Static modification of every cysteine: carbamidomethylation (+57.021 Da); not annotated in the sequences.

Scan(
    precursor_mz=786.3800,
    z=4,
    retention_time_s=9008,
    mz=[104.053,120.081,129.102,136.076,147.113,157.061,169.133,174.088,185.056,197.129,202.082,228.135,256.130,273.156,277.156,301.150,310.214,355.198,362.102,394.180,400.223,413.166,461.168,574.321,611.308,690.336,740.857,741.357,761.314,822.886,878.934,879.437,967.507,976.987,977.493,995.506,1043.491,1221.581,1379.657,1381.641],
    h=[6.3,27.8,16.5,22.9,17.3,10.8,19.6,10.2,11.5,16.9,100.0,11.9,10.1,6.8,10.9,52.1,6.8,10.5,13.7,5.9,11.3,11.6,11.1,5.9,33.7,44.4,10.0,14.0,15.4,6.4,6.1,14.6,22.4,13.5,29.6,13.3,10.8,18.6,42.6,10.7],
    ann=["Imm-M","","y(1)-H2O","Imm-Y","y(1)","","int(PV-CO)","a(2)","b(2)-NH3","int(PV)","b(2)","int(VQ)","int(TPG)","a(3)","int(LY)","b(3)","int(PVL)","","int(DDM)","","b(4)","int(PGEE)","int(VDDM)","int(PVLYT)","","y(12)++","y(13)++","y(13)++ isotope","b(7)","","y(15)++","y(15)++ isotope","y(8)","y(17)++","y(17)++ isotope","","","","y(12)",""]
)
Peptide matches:
#1 SNVVDDMVQSNPVLYTPGEEPDHCVVIK with an M+1 precursor [0.90]
Elemental formula: C135H213N35O47S2
Calculated mass: 3140.4795 Da
Share of listed intensity explained: 80%
Protein match: Inositol-3-phosphate synthase 1 (ISYNA1, Q9NPH2)
Position in protein: 357-384
Measured neutral mass: 3141.491 Da (M+1 peak)
Order not shown by the fragments: S1-N2, D5-M7, V8-N11, P12-V13, L14-Y15, P17-E20, P21-I27

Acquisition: Sample origin: Homo sapiens. Digestion protease: trypsin. Ion dissociation was performed by HCD.